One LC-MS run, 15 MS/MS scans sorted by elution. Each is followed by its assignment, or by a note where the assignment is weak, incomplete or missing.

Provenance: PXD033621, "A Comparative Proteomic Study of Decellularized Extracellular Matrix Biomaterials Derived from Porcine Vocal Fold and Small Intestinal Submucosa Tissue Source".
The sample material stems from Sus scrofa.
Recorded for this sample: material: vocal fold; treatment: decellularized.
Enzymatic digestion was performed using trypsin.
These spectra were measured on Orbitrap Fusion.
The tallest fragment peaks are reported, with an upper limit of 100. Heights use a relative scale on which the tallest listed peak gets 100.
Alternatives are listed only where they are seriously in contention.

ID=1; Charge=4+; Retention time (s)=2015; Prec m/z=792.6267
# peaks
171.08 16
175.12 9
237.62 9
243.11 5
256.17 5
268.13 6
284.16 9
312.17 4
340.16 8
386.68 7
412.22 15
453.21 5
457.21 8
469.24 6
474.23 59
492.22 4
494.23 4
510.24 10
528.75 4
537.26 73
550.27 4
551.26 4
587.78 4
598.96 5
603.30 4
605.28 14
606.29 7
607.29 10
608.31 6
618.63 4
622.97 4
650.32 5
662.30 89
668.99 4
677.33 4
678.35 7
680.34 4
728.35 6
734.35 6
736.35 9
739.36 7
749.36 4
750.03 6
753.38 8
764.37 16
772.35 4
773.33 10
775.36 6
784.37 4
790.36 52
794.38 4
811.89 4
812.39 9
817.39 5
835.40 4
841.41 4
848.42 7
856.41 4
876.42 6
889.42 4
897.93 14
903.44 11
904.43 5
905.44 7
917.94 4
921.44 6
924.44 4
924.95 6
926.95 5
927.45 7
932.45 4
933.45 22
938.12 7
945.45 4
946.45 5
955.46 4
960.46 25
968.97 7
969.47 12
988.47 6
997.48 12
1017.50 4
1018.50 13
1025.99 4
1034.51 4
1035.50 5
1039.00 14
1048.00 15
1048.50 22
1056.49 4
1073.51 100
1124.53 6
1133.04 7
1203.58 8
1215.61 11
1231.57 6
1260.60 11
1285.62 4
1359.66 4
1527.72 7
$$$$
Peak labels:
175.12  y1 +R
474.23  y4 +P(+15.99)GE
237.62  y4^2
605.28  y5 +M
662.30  y6 +G
790.36  y7 +Q
903.44  y8 +L
960.46  y9 +G
1073.51  y10 +P(+15.99)
537.26  y10^2
587.78  y11^2 +T
1231.57  y12 +G
243.11  b4
340.16  b5 +P
453.21  b6 +P(+15.99)
510.24  b7 +G
607.29  b8 +P
1035.50  b13
1203.58  b15 +PA
1260.60  b16 +G
1527.72  b19 +PP(+15.99)G
764.37  b19^2
897.93  b22^2 +PP(+15.99)G
933.45  b23^2 +A
968.97  b24^2 +A
997.48  b25^2 +G
1048.00  b26^2 +T
1133.04  b28^2 +P(+15.99)G
457.21  y4-17
773.33  y7-17
386.68  y7-18^2
1056.49  y10-17
528.75  y10-17^2
811.89  y17-18^2
945.45  y20-18^2
492.22  b7-18
889.42  b22-17^2
924.44  b23-18^2
988.47  b25-18^2
1039.00  b26-18^2
1124.53  b28-17^2
312.17  a5
171.08  internal P(+15.99)G
268.13  internal GPP(+15.99)
284.16  internal P(+15.99)GL
412.22  internal P(+15.99)GLQ
469.24  internal PEGGK
494.23  internal PP(+15.99)GPE
969.47  b24^2 M+1
1048.50  b26^2 M+1
Assignment: GGAGPP(+15.99)GPEGGKGPAGPP(+15.99)GPP(+15.99)GAAGTP(+15.99)GLQGMP(+15.99)GER, 40%; alternatively GGAGPP(+15.99)GPEGGKGPAGP(+15.99)P(+15.99)GPPGAAGTP(+15.99)GLQGMP(+15.99)GER, 25%; alternatively GGAGPP(+15.99)GPEGGKGPAGPP(+15.99)GP(+15.99)PGAAGTP(+15.99)GLQGMP(+15.99)GER, 5%
Positional isomers that this scan does not fully resolve.

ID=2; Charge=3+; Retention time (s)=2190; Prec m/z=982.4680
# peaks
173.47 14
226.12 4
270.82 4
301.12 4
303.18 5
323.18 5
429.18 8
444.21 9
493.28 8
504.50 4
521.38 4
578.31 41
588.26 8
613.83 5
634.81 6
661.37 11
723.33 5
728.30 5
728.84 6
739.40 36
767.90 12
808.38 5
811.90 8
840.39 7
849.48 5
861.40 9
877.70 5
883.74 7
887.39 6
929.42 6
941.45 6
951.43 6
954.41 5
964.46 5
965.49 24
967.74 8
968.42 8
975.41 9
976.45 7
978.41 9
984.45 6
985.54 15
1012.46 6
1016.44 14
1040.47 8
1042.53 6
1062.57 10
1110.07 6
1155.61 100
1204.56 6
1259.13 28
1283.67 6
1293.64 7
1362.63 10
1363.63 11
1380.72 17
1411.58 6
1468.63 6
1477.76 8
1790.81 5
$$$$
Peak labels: none made
Assignment: unidentified

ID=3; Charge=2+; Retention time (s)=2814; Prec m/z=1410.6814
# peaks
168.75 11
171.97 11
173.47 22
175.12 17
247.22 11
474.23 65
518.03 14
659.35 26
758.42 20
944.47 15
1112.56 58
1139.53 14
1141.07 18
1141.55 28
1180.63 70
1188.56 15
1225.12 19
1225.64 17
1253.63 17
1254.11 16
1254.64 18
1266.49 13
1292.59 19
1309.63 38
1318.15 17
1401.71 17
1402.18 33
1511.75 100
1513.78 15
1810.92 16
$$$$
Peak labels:
175.12  y1 +R
474.23  y4 +P(+15.99)GE
659.35  y6 +GK
758.42  y7 +V
944.47  y9 +GE
1511.75  y16
1112.56  y23^2
1141.07  y24^2 +G
1225.12  y26^2 +PA
1253.63  y27^2 +G
1139.53  b12
1309.63  b14 +GL
1292.59  b14-17
1402.18  precursor-17^2
Assignment: GEQGPAGPP(+15.99)GFQGLP(+15.99)GPAGTAGEVGKP(+15.99)GER, 35%

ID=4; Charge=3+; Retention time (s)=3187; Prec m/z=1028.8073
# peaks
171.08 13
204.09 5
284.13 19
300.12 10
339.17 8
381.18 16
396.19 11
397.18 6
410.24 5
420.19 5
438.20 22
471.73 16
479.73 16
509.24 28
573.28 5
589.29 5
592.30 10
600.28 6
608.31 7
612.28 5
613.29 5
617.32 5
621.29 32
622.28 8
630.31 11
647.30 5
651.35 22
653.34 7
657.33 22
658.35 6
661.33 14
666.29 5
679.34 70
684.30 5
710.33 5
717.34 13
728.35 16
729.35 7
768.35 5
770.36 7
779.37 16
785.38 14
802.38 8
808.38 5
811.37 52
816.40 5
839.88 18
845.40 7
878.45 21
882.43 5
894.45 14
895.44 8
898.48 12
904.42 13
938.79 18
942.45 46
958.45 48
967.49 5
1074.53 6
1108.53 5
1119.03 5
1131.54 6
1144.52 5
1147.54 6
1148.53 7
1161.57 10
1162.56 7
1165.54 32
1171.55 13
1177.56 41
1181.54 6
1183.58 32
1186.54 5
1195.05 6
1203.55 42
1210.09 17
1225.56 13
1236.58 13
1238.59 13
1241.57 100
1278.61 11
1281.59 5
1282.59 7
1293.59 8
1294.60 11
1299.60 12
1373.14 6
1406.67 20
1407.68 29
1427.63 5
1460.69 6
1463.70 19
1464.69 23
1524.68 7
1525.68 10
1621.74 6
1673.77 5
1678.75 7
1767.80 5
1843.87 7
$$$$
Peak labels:
573.28  y5
630.31  y6 +G
717.34  y7 +S
845.40  y9 +GA
958.45  y10 +P(+15.99)
479.73  y10^2
1241.57  y13 +PGE
621.29  y13^2
1427.63  y15 +GE
1524.68  y16 +P
1621.74  y17 +P
811.37  y17^2
1678.75  y18 +G
839.88  y18^2
1203.55  y25^2
608.31  b7
679.34  b8 +A
1074.53  b12
1131.54  b13 +G
1278.61  b14 +F
1406.67  b15 +Q
1463.70  b16 +G
1843.87  b20
613.29  y6-17
653.34  y7-64
770.36  y8-18
894.45  y10-64
1177.56  y13-64
589.29  y13-64^2
612.28  y13-18^2
1460.69  y16-64
779.37  y17-64^2
1171.55  y25-64^2
661.33  b8-18
651.35  a8
284.13  internal PGE
300.12  internal GEP(+15.99)
339.17  internal PP(+15.99)GA
381.18  internal P(+15.99)GPP(+15.99)
396.19  internal P(+15.99)GPQ
438.20  internal P(+15.99)GPP(+15.99)G
509.24  internal P(+15.99)GPP(+15.99)GA
600.28  internal P(+15.99)GPQGF
1407.68  b15 M+1
1525.68  y16 M+1
Assignment: GLP(+15.99)GPP(+15.99)GAP(+15.99)GPQGFQGPPGEPGEP(+15.99)GASGPM(+15.99)GPR, 60%

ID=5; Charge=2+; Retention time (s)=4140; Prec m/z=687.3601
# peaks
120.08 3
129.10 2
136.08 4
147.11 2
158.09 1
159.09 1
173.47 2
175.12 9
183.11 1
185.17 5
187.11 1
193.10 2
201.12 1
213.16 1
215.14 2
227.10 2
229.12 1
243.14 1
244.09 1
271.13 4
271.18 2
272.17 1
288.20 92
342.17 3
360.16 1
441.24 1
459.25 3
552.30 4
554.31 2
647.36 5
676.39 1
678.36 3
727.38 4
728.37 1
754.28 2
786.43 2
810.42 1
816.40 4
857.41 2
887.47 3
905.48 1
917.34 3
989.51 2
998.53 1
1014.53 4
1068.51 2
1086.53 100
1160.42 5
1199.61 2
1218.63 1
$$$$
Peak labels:
175.12  y1 +R
288.20  y2 +I
647.36  y5 +PFD
552.30  y9^2
271.13  b2 +(+27.99)-LE
342.17  b3 +A
727.38  b6 +QTR
1086.53  b9 +PFD
1199.61  b10 +I
158.09  y1-17
271.18  y2-17
786.43  y6-17
887.47  y7-17
1068.51  b9-18
243.14  a2
678.36  precursor-18^2
201.12  internal DI-28
229.12  internal DI
360.16  internal PFD
120.08  immonium F
Assignment: (+27.99)-LEAQTRPFDIR, 90%
Mods: formylation on the N-terminus | Chemical formula: C60H96N18O19 | Backbone bonds with an ion: 5 of 10 | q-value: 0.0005

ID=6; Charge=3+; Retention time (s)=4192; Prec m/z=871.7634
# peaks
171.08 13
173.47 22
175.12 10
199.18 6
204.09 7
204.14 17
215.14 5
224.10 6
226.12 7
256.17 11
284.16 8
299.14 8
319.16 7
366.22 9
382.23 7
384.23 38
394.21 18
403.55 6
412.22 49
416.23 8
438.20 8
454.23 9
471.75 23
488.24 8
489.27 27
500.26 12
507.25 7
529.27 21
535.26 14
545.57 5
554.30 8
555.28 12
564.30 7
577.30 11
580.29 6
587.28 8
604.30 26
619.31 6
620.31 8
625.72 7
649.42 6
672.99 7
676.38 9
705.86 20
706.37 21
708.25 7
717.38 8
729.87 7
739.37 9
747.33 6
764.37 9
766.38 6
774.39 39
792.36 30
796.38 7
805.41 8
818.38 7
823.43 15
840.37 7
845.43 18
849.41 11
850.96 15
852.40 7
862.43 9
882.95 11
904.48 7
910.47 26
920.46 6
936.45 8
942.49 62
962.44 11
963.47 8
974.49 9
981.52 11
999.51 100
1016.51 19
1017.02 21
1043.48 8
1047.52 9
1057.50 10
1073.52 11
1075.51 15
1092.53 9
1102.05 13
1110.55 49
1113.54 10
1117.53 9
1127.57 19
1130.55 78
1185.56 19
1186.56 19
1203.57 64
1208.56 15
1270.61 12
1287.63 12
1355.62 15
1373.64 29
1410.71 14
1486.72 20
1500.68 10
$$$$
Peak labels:
204.14  y2 +GK
319.16  y3 +D
489.27  y5 +GL
604.30  y6 +D
717.38  y7 +L
774.39  y8 +G
845.43  y9 +A
942.49  y10 +P
471.75  y10^2
999.51  y11 +G
500.26  y11^2
1127.57  y12 +Q
564.30  y12^2
1410.71  y15 +P(+15.99)GI
705.86  y15^2
882.95  y19^2
1016.51  y22^2 +PP(+15.99)G
299.14  b4
412.22  b5 +L
849.41  b10
1203.57  b14
1373.64  b16 +P(+15.99)G
1486.72  b17 +I
587.28  y6-17
1110.55  y12-17
555.28  y12-18^2
1092.53  y24-18^2
224.10  b3-18
394.21  b5-18
507.25  b6-18
1185.56  b14-18
1355.62  b16-18
384.23  a5
171.08  internal P(+15.99)G
226.12  internal GPA
284.16  internal GLP(+15.99)
438.20  internal P(+15.99)GPP(+15.99)G
454.23  internal PAGLD
706.37  y15^2 M+1
1186.56  b14-18 M+1
Assignment: GPSGLP(+15.99)GPP(+15.99)GPP(+15.99)GSP(+15.99)GIQGPAGLDGLDGK, 65%

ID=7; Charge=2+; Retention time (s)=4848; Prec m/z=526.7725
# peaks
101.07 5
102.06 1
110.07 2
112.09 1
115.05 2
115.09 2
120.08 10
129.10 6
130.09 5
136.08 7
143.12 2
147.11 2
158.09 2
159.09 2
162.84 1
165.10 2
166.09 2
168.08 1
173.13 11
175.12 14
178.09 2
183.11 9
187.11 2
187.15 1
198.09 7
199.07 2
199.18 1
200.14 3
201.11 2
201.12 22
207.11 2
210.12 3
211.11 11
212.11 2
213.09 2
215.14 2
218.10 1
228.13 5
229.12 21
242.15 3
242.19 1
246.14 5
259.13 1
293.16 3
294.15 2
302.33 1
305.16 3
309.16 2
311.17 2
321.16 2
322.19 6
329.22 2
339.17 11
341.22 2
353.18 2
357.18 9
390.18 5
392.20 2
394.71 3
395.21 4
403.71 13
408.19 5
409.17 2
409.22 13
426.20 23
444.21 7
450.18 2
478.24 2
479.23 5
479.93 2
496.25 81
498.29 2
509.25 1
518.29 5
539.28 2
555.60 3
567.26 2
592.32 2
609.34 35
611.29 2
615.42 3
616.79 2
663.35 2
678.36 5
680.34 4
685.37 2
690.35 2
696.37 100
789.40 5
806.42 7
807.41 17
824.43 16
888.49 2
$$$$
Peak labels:
175.12  y1 +R
322.19  y2 +F
409.22  y3 +S
496.25  y4 +S
609.34  y5 +I
696.37  y6 +S
824.43  y7 +Q
229.12  b2 +(+27.99)-SL
357.18  b3 +Q
444.21  b4 +S
158.09  y1-17
305.16  y2-17
392.20  y3-17
478.24  y4-18
479.23  y4-17
678.36  y6-18
806.42  y7-18
807.41  y7-17
403.71  y7-18^2
211.11  b2-18
339.17  b3-18
426.20  b4-18
201.12  a2
242.15  internal LQ
101.07  immonium Q
112.09  immonium R-17
120.08  immonium F
Assignment: (+27.99)-SLQSISSFR, 75%; alternatively S(+27.99)LQSISSFR, 10%
Positional isomers that this scan does not fully resolve.

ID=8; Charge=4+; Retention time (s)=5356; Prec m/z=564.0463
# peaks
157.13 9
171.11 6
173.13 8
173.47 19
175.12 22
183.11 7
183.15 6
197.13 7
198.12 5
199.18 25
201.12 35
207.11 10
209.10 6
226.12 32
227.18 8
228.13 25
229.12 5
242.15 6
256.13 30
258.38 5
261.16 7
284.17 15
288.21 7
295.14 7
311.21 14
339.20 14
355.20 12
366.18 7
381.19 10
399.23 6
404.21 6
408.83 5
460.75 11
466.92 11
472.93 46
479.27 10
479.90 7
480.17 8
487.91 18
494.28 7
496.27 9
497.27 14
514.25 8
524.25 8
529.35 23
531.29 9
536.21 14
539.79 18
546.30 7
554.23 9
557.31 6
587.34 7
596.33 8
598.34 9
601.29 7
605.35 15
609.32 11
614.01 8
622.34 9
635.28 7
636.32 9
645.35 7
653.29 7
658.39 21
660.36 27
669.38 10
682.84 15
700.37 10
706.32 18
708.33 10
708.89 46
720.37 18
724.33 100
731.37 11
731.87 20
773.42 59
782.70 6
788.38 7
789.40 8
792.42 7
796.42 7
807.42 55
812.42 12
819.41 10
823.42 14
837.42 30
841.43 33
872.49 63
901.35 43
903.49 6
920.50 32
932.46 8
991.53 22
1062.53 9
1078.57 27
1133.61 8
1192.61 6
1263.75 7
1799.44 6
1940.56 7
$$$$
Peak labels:
284.17  y2 +HK
355.20  y3 +A
605.35  y5 +LH
720.37  y6 +D
807.42  y7 +S
404.21  y7^2
920.50  y8 +L
460.75  y8^2
991.53  y9 +A
496.27  y9^2
1078.57  y10 +S
539.79  y10^2
596.33  y11^2 +L
660.36  y13^2 +GA
708.89  y14^2 +P
472.93  y14^3
171.11  b2 +AV
228.13  b3 +G
381.19  b4 +H(+15.99)
494.28  b5 +L
724.33  b7 +DD
837.42  b8 +L
1062.53  b11 +PGA
789.40  y7-18
587.34  y11-18^2
700.37  y14-17^2
706.32  b7-18
819.41  b8-18
226.12  internal PGA
242.15  internal GAL
339.20  internal LPGA
366.18  internal DLH
497.27  internal PGALSA
Assignment: AVGH(+15.99)LDDLPGALSALSDLHAHK, 85%
Mods: oxidation on H4 | Chemical formula: C98H157N29O32 | Backbone bonds with an ion: 16 of 21 | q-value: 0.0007

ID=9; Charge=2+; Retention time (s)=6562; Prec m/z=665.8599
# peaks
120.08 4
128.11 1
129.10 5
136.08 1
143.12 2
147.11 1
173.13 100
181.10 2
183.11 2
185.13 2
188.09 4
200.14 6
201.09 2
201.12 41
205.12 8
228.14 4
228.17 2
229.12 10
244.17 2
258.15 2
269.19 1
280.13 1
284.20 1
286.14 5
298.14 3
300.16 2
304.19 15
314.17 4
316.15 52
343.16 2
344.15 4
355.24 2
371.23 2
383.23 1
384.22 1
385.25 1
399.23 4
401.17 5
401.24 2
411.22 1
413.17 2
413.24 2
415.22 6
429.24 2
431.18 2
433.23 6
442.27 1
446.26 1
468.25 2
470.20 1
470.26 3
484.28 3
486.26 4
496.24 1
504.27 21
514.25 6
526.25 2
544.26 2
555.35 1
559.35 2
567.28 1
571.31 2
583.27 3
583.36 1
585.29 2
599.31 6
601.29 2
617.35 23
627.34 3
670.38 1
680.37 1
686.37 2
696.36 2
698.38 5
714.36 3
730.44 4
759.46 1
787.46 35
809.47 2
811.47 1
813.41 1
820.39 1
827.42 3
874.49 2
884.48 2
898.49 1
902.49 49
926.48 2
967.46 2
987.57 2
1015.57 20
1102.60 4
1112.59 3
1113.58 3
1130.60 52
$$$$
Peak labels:
147.11  y1 +K
504.27  y4 +T(+27.99)EV
617.35  y5 +I
730.44  y6 +I
787.46  y7 +G
902.49  y8 +D
1015.57  y9 +L
1130.60  y10 +D
201.12  b2 +SL
316.15  b3 +D
429.24  b4 +L
544.26  b5 +D
601.29  b6 +G
129.10  y1-18
228.17  y2-18
486.26  y4-18
884.48  y8-18
1112.59  y10-18
183.11  b2-18
298.14  b3-18
411.22  b4-18
526.25  b5-18
583.27  b6-18
696.36  b7-18
173.13  a2
401.24  a4
229.12  internal LD
284.20  internal GII
286.14  internal LDG
344.15  internal DLD
399.23  internal LDGI
401.17  internal DLDG
413.24  internal GIIT(+27.99)
1113.58  y10-18 M+1
Assignment: SLDLDGIIT(+27.99)EVK, 85%
Mods: formylation on T9 | Chemical formula: C58H99N13O22 | Backbone bonds with an ion: 8 of 11 | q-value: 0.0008

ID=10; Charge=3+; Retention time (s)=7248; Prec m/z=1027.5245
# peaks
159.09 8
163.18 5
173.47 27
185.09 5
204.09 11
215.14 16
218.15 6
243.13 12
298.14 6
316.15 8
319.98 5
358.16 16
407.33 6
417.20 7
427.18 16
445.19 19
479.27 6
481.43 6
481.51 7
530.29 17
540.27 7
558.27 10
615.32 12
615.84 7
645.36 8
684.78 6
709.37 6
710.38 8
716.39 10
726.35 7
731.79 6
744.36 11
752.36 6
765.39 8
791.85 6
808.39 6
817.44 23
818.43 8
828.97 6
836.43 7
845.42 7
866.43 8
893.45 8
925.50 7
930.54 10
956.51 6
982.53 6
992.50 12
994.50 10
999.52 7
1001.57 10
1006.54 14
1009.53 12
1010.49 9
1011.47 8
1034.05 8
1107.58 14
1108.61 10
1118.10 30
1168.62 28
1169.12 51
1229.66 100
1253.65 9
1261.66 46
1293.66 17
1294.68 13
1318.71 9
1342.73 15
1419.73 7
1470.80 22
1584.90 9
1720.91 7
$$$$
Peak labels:
218.15  y2 +AK
645.36  y6
716.39  y7 +A
817.44  y8 +T
930.54  y9 +I
1001.57  y10 +A
1229.66  y12 +PM
615.32  y12^2
1342.73  y13 +I
1470.80  y14 +Q
982.53  y18^2
1118.10  y21^2 +GLT
1168.62  y22^2 +T
1261.66  y23^2 +W
243.13  b2 +LE
358.16  b3 +D
445.19  b4 +S
558.27  b5 +L
744.36  b6 +W
845.42  b7 +T
427.18  b4-18
540.27  b5-18
726.35  b6-18
215.14  a2
417.20  a4
530.29  a5
298.14  internal DSL-18
316.15  internal DSL
159.09  immonium W
1169.12  y22^2 M+1
Assignment: LEDSLWTGLTDQHIQIPMAITAENLAAK selected as M+1, 85%
Mods: none | Chemical formula: C136H219N35O44S | Backbone bonds with an ion: 16 of 27

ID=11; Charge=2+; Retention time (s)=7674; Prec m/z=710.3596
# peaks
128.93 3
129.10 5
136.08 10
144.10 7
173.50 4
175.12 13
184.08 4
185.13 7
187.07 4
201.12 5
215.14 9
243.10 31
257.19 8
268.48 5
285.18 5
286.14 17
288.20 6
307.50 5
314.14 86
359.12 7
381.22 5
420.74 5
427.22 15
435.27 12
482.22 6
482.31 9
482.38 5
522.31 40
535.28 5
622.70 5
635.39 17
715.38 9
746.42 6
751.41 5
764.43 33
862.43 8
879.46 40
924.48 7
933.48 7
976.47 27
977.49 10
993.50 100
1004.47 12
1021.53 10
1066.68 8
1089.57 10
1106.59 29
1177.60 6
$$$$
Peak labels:
175.12  y1 +R
288.20  y2 +L
435.27  y3 +F
522.31  y4 +S
635.39  y5 +I
764.43  y6 +E
879.46  y7 +D
993.50  y8 +N
1106.59  y9 +L
243.10  b2 +(+27.99)-VD
314.14  b3 +A
427.22  b4 +L
746.42  y6-18
862.43  y7-17
976.47  y8-17
1089.57  y9-17
286.14  a3
185.13  internal AL
187.07  internal DA
201.12  internal IS
Assignment: (+27.99)-VDALNDEISFLR, 90%
Mods: formylation on the N-terminus | Chemical formula: C62H98N16O22 | Backbone bonds with an ion: 10 of 11 | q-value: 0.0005

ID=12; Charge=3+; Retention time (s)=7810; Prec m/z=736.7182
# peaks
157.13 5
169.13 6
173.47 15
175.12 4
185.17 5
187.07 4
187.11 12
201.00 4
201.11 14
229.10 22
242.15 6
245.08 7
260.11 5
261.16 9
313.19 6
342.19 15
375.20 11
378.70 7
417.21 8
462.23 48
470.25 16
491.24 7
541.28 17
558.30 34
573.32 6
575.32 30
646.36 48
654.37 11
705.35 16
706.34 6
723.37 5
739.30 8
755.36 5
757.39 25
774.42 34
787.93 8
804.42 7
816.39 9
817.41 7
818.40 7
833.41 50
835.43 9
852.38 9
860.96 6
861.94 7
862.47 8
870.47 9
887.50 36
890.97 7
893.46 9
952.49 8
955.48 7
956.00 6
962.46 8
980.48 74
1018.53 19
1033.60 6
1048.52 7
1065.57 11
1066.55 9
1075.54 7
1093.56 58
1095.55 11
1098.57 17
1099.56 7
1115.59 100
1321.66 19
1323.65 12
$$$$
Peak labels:
261.16  y2 +NK
375.20  y3 +N
462.23  y4 +S
575.32  y5 +I
646.36  y6 +A
774.42  y7 +Q
887.50  y8 +L
1018.53  y9 +M
1115.59  y10 +P
558.30  y10^2
705.35  b5
833.41  b6 +Q
417.21  b6^2
980.48  b7 +F
1093.56  b8 +L
1321.66  b10 +PM
817.41  b13^2 +LQA
757.39  y7-17
378.70  y7-18^2
870.47  y8-17
1098.57  y10-17
816.39  b6-17
962.46  b7-18
1075.54  b8-18
952.49  a7
1065.57  a8
201.11  internal PM-28
229.10  internal PM
242.15  internal LQ
342.19  internal LPM
470.25  internal PMLQ
541.28  internal PMLQA
654.37  internal PMLQAI
Assignment: K(+58.01)IEFEQFLPMLQAISNNK, 75%

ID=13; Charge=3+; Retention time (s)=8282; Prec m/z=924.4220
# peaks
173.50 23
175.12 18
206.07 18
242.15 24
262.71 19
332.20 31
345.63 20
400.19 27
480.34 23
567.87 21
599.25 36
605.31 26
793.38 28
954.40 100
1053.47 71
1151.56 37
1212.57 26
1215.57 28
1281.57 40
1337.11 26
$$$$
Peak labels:
332.20  y3 +ANK
605.31  y5 +SW
793.38  y7 +ST
954.40  y8 +C(+58.01)
1053.47  y9 +V
1281.57  y11 +DI
599.25  b7
1212.57  b12
242.15  internal QL
Assignment: GPN(+0.98)GNSAPFQLQMFDIVC(+58.01)STSWANK, 70%; alternatively GPNGN(+0.98)SAPFQLQMFDIVC(+58.01)STSWANK, 15%

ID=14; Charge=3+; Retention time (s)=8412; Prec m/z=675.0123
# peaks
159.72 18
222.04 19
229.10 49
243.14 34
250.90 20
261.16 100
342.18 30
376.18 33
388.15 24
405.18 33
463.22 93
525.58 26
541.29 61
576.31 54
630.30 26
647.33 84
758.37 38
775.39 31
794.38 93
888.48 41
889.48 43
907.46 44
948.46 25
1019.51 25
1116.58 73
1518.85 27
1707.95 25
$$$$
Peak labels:
261.16  y2 +NK
376.18  y3 +N(+0.98)
463.22  y4 +S
576.31  y5 +I
888.48  y8 +LQA
1116.58  y10 +PM
243.14  b2 +IE
794.38  b6
907.46  b7 +L
758.37  y7-17
229.10  internal PM
405.18  internal FEQ
541.29  internal PMLQA
889.48  y8 M+1
Assignment: IEFEQFLPMLQAISN(+0.98)NK, 95%
Mods: deamidation on N15 | Chemical formula: C92H143N21O28S | Backbone bonds with an ion: 8 of 16 | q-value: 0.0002

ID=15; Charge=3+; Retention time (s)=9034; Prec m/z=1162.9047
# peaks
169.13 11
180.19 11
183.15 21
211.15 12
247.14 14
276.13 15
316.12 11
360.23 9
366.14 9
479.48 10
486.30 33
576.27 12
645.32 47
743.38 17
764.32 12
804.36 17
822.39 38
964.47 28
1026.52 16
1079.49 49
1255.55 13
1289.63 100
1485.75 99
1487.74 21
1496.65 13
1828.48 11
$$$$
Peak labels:
486.30  y4
964.47  y8
1079.49  y9 +N(+0.98)
1289.63  y11 +PL
645.32  y11^2
1485.75  y13 +PV
743.38  y13^2
247.14  b2 +VF
360.23  b3 +L
183.15  internal LP-28
211.15  internal LP
276.13  internal FQ
316.12  internal DEA
Assignment: VFLDEAFGFDNTGTFQVLPVPLN(+0.98)GEYEPLEK, 90%
Mods: deamidation on N23 | Chemical formula: C163H236N34O51 | Backbone bonds with an ion: 7 of 30 | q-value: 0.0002